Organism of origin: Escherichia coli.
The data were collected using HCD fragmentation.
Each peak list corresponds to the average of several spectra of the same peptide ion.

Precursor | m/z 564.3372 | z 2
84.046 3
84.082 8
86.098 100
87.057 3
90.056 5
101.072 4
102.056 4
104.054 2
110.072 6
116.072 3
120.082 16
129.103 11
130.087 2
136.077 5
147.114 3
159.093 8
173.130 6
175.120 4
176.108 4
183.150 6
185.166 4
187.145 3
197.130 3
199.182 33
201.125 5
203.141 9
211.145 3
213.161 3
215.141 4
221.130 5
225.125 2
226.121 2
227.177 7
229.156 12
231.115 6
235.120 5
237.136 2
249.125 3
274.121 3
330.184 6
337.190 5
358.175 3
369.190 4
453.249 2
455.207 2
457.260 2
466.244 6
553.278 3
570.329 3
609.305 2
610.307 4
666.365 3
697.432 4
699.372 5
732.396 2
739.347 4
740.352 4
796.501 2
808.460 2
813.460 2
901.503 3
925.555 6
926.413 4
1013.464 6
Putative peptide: LIDNKLVELA (99%)
Calculated mass: 1126.6598 Da
Backbone bonds with an ion: 5 of 9
Residues whose order the peaks leave open: D3-L6
What each peak is:
84.046 3 imm E-H2O
84.082 8 imm K-NH3
86.098 100 imm L/I
87.057 3 imm N
90.056 5 y1
101.072 4 n/a
102.056 4 imm E
104.054 2 n/a
110.072 6 n/a
116.072 3 n/a
120.082 16 n/a
129.103 11 n/a
130.087 2 n/a
136.077 5 n/a
147.114 3 n/a
159.093 8 n/a
173.130 6 n/a
175.120 4 n/a
176.108 4 n/a
183.150 6 n/a
185.166 4 int. LV-CO
187.145 3 n/a
197.130 3 n/a
199.182 33 a2
201.125 5 n/a
203.141 9 y2
211.145 3 n/a
213.161 3 int. LV
215.141 4 n/a
221.130 5 n/a
225.125 2 n/a
226.121 2 n/a
227.177 7 b2
229.156 12 n/a
231.115 6 n/a
235.120 5 n/a
237.136 2 n/a
249.125 3 n/a
274.121 3 n/a
330.184 6 n/a
337.190 5 n/a
358.175 3 int. DNK
369.190 4 n/a
453.249 2 n/a
455.207 2 n/a
457.260 2 n/a
466.244 6 n/a
553.278 3 n/a
570.329 3 n/a
609.305 2 n/a
610.307 4 n/a
666.365 3 n/a
697.432 4 b6
699.372 5 n/a
732.396 2 n/a
739.347 4 n/a
740.352 4 n/a
796.501 2 b7
808.460 2 n/a
813.460 2 n/a
901.503 3 y8
925.555 6 b8
926.413 4 n/a
1013.464 6 n/a